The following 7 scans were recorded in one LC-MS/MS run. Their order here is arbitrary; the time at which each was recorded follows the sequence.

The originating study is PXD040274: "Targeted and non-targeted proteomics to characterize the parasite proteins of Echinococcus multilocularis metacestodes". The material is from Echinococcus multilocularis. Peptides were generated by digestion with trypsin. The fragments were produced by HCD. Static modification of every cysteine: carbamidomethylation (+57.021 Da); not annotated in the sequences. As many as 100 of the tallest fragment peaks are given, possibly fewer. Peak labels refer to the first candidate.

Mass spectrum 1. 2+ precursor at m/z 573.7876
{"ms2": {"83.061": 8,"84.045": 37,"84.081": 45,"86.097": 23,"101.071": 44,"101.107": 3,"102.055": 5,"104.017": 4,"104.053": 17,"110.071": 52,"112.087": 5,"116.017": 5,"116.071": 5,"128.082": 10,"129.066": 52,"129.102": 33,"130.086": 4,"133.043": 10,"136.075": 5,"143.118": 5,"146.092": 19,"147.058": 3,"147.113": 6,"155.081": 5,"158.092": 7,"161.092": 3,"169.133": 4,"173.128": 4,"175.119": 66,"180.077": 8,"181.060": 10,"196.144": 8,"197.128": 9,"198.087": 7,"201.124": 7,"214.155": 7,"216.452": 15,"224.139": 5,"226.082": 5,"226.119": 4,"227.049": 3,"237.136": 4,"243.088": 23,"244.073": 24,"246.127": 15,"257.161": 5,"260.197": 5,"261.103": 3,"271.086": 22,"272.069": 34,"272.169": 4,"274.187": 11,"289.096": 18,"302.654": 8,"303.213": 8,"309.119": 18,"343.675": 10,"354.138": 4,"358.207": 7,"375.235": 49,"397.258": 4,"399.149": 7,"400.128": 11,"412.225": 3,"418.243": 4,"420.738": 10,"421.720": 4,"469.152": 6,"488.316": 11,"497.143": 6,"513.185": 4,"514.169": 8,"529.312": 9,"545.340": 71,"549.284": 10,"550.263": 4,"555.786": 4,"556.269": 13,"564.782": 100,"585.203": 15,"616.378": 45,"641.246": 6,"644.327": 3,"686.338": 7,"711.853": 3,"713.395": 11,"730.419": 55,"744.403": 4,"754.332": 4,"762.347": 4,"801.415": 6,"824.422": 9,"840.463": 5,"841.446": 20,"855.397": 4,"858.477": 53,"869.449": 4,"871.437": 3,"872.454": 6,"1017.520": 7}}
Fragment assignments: 175.119: y1 +R, 274.187: y2 +V, 375.235: y3 +T, 488.316: y4 +I, 545.340: y5 +G, 616.378: y6 +A, 730.419: y7 +N, 858.477: y8 +Q, 289.096: b2 +QC, 158.092: y1-NH3, 257.161: y2-NH3, 358.207: y3-NH3, 713.395: y7-NH3, 840.463: y8-H2O, 841.446: y8-NH3, 420.738: y8-H2O++, 271.086: b2-H2O, 272.069: b2-NH3, 400.128: b3-NH3, 513.185: b4-H2O, 514.169: b4-NH3, 585.203: b5-NH3, 641.246: b6-H2O, 754.332: b7-H2O, 101.071: a1, 261.103: a2, 564.782: prec-H2O++, 129.066: internal AG, 173.128: internal TV-CO, 201.124: internal TV, 84.045: Imm-Q-NH3, 86.097: Imm-L/I, 112.087: Imm-R-NH3, 133.043: Imm-C(cam)
Matches: {"QCQNAGITVR": "99%"}
Recorded at 17.2 min

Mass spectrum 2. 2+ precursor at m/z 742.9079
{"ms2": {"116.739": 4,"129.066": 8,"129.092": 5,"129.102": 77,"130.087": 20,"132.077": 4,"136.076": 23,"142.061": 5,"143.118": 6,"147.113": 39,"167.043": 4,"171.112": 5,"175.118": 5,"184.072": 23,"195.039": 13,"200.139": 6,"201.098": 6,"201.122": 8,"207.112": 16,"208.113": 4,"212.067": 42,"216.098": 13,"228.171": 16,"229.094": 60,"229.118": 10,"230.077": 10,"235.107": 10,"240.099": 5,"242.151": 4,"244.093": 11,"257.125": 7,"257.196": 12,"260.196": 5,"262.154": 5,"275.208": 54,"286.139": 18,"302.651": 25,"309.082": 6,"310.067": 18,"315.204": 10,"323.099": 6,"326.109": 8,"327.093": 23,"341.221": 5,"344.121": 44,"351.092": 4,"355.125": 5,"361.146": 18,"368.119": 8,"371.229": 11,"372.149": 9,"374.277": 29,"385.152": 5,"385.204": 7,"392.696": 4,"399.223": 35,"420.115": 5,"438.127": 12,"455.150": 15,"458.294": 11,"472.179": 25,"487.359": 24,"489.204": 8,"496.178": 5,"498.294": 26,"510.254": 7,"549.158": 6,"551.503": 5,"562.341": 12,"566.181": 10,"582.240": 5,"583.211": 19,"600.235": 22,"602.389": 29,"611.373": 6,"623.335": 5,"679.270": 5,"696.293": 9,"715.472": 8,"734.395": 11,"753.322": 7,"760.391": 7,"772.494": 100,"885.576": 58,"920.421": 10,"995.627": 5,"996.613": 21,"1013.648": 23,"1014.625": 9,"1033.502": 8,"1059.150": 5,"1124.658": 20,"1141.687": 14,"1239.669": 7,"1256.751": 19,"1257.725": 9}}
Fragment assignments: 147.113: y1 +K, 275.208: y2 +K, 374.277: y3 +V, 487.359: y4 +I, 602.389: y5 +D, 715.472: y6 +I, 772.494: y7 +G, 885.576: y8 +I, 1013.648: y9 +Q, 1141.687: y10 +Q, 229.094: b2 +NN, 344.121: b3 +D, 472.179: b4 +Q, 600.235: b5 +Q, 129.102: y1-H2O, 130.087: y1-NH3, 257.196: y2-H2O, 995.627: y9-H2O, 996.613: y9-NH3, 1124.658: y10-NH3, 562.341: y10-H2O++, 212.067: b2-NH3, 326.109: b3-H2O, 327.093: b3-NH3, 455.150: b4-NH3, 583.211: b5-NH3, 696.293: b6-NH3, 753.322: b7-NH3, 201.098: a2, 734.395: prec-NH3++, 143.118: internal IG-CO, 171.112: internal IG, 201.122: internal ID-CO, 216.098: internal DQ-CO, 228.171: internal VK, 229.118: internal ID, 230.077: internal ND, 242.151: internal QI, 244.093: internal DQ, 257.125: internal QQ, 286.139: internal GID, 372.149: internal DQQ, 399.223: internal IGID
Matches: {"NNDQQIGIDIVKK": "99%"}
Recorded at 24.8 min

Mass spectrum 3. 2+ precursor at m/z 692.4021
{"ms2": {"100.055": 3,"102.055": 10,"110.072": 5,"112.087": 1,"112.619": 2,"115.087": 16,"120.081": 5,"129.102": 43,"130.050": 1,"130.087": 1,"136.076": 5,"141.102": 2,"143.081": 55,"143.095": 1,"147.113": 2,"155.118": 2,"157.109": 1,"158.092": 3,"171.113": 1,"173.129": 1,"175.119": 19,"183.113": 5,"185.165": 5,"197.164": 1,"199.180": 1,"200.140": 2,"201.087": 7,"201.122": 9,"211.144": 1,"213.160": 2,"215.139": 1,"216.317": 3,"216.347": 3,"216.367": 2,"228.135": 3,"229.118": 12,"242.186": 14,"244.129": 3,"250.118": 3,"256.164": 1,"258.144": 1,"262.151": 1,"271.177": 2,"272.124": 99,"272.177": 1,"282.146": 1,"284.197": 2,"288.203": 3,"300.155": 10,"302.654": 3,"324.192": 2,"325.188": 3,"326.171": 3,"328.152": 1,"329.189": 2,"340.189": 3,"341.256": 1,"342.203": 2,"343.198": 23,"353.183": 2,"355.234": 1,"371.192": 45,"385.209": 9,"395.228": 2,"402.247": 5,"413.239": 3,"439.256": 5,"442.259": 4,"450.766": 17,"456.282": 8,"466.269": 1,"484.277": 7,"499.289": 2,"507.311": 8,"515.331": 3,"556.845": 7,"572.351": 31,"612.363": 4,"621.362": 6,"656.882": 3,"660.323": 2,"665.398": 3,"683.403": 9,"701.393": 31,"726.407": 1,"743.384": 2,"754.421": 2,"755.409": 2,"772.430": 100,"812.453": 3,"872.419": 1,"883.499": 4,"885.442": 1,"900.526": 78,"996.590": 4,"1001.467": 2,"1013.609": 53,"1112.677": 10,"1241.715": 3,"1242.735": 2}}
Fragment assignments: 175.119: y1 +R, 288.203: y2 +L, 402.247: y3 +N, 515.331: y4 +I, 572.351: y5 +G, 701.393: y6 +E, 772.430: y7 +A, 900.526: y8 +K, 450.766: y8++, 1013.609: y9 +L, 507.311: y9++, 1112.677: y10 +V, 556.845: y10++, 1241.715: y11 +E, 621.362: y11++, 656.882: y12++ +A, 143.081: b2 +AA, 272.124: b3 +E, 371.192: b4 +V, 484.277: b5 +L, 683.403: b7 +KA, 812.453: b8 +E, 157.109: y1-H2O, 158.092: y1-NH3, 271.177: y2-NH3, 754.421: y7-H2O, 755.409: y7-NH3, 883.499: y8-NH3, 996.590: y9-NH3, 353.183: b4-H2O, 466.269: b5-H2O, 665.398: b7-H2O, 115.087: a2, 244.129: a3, 343.198: a4, 456.282: a5, 171.113: internal GI, 185.165: internal VL-CO, 200.140: internal KA, 201.087: internal AE, 201.122: internal EV-CO, 213.160: internal VL, 228.135: internal IN, 229.118: internal EV, 242.186: internal LK, 282.146: internal AEV-H2O, 300.155: internal AEV, 324.192: internal EVL-H2O, 341.256: internal VLK, 342.203: internal EVL, 413.239: internal AEVL, 102.055: Imm-E, 112.087: Imm-R-NH3
Matches: {"AAEVLKAEGINLR": "99%"}
Recorded at 27.1 min

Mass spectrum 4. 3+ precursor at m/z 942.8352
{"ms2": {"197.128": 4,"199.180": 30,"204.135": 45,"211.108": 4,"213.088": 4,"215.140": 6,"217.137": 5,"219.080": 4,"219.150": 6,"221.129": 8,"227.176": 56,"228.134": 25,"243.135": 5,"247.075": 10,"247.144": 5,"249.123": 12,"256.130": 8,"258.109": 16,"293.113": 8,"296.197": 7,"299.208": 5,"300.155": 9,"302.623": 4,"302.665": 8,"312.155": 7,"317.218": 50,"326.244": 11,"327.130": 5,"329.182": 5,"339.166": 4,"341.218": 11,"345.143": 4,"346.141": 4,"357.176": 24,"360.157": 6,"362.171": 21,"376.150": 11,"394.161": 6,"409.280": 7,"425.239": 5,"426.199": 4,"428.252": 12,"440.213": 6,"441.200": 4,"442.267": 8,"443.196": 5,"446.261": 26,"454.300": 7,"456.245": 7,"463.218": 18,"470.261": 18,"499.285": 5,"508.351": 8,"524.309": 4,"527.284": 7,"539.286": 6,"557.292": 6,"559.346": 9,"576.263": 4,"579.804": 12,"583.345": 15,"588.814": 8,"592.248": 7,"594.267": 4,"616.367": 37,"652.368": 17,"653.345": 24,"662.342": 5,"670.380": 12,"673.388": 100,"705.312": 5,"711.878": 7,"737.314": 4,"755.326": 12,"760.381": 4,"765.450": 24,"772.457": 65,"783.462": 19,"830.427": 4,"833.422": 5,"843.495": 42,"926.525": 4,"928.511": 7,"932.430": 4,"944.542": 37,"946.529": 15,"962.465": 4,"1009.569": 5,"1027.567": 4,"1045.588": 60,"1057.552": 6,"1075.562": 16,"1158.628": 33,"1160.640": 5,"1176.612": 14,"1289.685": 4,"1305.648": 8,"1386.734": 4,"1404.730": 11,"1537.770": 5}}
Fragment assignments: 204.135: y2 +GK, 317.218: y3 +L, 446.261: y4 +E, 559.346: y5 +L, 616.367: y6 +G, 673.388: y7 +G, 772.457: y8 +V, 843.495: y9 +A, 944.542: y10 +T, 1045.588: y11 +T, 1404.730: y14 +DML, 227.176: b2 +IL, 326.244: b3 +V, 454.300: b4 +Q, 583.345: b5 +E, 670.380: b6 +S, 783.462: b7 +I, 946.529: b8 +Y, 1075.562: b9 +E, 1176.612: b10 +T, 1537.770: b13 +FVD, 299.208: y3-H2O, 428.252: y4-H2O, 926.525: y10-H2O, 1386.734: y14-H2O, 652.368: b6-H2O, 653.345: b6-NH3, 765.450: b7-H2O, 928.511: b8-H2O, 1057.552: b9-H2O, 199.180: a2, 197.128: internal LT-H2O, 215.140: internal LT, 219.080: internal DM-CO, 219.150: internal FV-CO, 221.129: internal TF-CO, 228.134: internal VQ, 243.135: internal LE, 247.075: internal DM, 247.144: internal FV, 249.123: internal TF, 258.109: internal QE, 293.113: internal YE, 300.155: internal GLE, 327.130: internal QES-H2O, 329.182: internal TAVG, 339.166: internal VQE-H2O, 341.218: internal LVQ, 345.143: internal QES, 346.141: internal VDM, 357.176: internal VQE, 360.157: internal DML, 362.171: internal FVD, 376.150: internal YET-H2O, 394.161: internal YET, 463.218: internal TFVD, 470.261: internal LVQE
Matches: {"ILVQESIYETFVDMLTTAVGGLELGK": "99%"}
Recorded at 53.2 min

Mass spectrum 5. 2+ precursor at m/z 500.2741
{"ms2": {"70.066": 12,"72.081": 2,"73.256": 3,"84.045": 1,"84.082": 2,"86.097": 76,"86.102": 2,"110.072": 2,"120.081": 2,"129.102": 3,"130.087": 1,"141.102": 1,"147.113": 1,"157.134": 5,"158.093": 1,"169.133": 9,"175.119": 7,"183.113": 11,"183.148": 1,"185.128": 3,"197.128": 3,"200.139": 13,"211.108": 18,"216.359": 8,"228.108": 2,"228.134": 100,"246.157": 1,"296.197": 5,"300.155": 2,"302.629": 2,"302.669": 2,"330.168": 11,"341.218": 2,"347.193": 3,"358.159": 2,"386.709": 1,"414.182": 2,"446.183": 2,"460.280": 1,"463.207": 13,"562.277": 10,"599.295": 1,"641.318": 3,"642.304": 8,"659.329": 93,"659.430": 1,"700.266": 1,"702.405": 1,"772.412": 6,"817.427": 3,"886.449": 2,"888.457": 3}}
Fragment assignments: 175.119: y1 +R, 246.157: y2 +A, 463.207: y4 +GC, 562.277: y5 +V, 659.329: y6 +P, 330.168: y6++, 772.412: y7 +I, 386.709: y7++, 886.449: y8 +N, 228.134: b2 +LN, 341.218: b3 +I, 158.093: y1-NH3, 446.183: y4-NH3, 642.304: y6-NH3, 211.108: b2-NH3, 200.139: a2, 169.133: internal PV-CO, 197.128: internal PV, 414.182: internal PVGC, 70.066: Imm-P, 72.081: Imm-V, 86.097: Imm-L/I
Matches: {"LNIPVGCAR": "99%"}
Recorded at 25.4 min

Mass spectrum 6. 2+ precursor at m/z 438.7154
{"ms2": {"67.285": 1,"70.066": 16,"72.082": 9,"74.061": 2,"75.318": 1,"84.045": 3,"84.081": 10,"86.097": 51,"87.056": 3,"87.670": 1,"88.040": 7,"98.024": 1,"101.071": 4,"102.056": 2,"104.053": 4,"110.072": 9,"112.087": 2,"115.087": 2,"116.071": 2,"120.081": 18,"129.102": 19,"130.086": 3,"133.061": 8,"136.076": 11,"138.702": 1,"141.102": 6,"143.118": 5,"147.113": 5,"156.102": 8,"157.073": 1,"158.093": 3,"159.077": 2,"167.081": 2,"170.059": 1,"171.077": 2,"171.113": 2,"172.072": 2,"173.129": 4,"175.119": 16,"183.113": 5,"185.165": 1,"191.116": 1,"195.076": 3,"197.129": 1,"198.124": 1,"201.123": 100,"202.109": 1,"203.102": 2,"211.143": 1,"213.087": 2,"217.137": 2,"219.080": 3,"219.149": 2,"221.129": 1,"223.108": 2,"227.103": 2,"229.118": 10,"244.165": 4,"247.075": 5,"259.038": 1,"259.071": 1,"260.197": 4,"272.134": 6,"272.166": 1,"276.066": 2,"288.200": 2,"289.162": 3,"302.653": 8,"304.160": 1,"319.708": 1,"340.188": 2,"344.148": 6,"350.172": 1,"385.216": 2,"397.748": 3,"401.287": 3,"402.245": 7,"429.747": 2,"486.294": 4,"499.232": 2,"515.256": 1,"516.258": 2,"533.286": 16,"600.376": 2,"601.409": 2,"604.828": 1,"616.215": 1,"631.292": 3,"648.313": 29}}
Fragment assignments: 175.119: y1 +R, 289.162: y2 +N, 402.245: y3 +L, 533.286: y4 +M, 648.313: y5 +D, 229.118: b2 +DI, 344.148: b3 +D, 158.093: y1-NH3, 272.134: y2-NH3, 385.216: y3-NH3, 516.258: y4-NH3, 631.292: y5-NH3, 88.040: a1, 201.123: a2, 219.080: internal DM-CO, 247.075: internal DM, 86.097: Imm-L/I, 87.056: Imm-N, 104.053: Imm-M, 112.087: Imm-R-NH3
Matches: {"DIDMLNR": "99%"}
Recorded at 24.3 min

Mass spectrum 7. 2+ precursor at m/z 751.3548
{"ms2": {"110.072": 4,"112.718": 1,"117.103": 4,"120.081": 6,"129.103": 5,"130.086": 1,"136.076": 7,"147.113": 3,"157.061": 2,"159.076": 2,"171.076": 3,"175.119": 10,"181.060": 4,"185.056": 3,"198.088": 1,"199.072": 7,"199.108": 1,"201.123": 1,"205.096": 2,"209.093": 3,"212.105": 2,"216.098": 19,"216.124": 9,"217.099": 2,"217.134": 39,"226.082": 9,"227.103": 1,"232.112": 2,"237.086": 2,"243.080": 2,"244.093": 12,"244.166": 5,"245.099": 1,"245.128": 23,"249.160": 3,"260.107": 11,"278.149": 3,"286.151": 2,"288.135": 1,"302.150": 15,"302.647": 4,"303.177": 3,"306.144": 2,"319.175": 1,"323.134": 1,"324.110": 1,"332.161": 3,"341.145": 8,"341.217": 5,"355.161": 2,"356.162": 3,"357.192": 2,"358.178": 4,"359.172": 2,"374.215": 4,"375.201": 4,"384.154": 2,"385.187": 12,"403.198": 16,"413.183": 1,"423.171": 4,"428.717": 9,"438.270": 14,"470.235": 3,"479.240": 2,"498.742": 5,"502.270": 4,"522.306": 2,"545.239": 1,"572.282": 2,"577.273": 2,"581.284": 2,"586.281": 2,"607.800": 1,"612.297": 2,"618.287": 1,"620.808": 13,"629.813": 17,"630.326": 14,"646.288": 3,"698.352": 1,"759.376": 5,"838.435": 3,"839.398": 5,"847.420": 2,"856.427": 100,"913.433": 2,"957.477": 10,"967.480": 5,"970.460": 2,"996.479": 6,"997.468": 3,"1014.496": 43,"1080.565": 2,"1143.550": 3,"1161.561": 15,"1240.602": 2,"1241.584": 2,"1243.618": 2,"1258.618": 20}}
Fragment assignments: 175.119: y1 +R, 303.177: y2 +Q, 374.215: y3 +A, 502.270: y4 +Q, 630.326: y5 +Q, 759.376: y6 +E, 856.427: y7 +P, 428.717: y7++, 957.477: y8 +T, 479.240: y8++, 1014.496: y9 +G, 1161.561: y10 +F, 581.284: y10++, 1258.618: y11 +P, 629.813: y11++, 244.093: b2 +NE, 341.145: b3 +P, 545.239: b5 +FG, 646.288: b6 +T, 286.151: y2-NH3, 357.192: y3-NH3, 839.398: y7-NH3, 470.235: y8-H2O++, 996.479: y9-H2O, 997.468: y9-NH3, 498.742: y9-H2O++, 1143.550: y10-H2O, 572.282: y10-H2O++, 1240.602: y11-H2O, 1241.584: y11-NH3, 620.808: y11-H2O++, 226.082: b2-H2O, 323.134: b3-H2O, 216.098: a2, 618.287: a6, 159.076: internal GT, 199.108: internal TP, 205.096: internal FG, 209.093: internal EP-H2O, 217.134: internal PF-CO, 227.103: internal EP, 245.128: internal PF, 288.135: internal FGT-H2O, 302.150: internal PFG, 306.144: internal FGT, 355.161: internal PEQ, 403.198: internal PFGT, 120.081: Imm-F, 217.099: a2 isotope, 245.099: b2 isotope
Matches: {"NEPFGTPEQQAQR": "99%"}
Recorded at 20.8 min